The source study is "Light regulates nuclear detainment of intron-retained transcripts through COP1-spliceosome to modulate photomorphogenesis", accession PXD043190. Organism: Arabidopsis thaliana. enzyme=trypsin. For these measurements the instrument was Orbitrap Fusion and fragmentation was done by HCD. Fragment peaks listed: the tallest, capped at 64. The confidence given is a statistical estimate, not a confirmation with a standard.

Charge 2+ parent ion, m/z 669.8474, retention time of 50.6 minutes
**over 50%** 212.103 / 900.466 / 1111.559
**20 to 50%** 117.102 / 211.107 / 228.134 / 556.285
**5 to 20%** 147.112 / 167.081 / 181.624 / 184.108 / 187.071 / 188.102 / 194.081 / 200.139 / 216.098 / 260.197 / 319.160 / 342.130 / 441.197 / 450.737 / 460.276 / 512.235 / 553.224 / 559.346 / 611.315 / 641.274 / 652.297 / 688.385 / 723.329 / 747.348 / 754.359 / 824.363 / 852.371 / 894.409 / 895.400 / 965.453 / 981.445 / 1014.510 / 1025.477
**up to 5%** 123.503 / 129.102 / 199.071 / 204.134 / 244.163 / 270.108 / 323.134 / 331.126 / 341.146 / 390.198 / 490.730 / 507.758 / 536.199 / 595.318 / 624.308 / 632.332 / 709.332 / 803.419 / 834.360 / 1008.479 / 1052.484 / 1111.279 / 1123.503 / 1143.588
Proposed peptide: VQPNPDEVAEIK, 0.99
Mods: none; Measured neutral mass: 1337.680 Da; Order taken from the database: V1-Q2, A9-E10
Fragment annotation: y1 147.112; y2 260.197; y4 460.276; y5 559.346; y6 688.385; y7 803.419; y8 900.466; y8²⁺ 450.737; y9 1014.510; y9²⁺ 507.758; y10 1111.559; y10²⁺ 556.285; b2 228.134; y1-H2O 129.102; y11-H2O²⁺ 611.315; b2-NH3 211.107; a2 200.139; internal PN-CO 184.108; internal PN 212.103; internal PDE 342.130; internal PDEV 441.197; internal PDEVA 512.235; internal PNPDE 553.224; internal PDEVAE 641.274; internal PNPDEV 652.297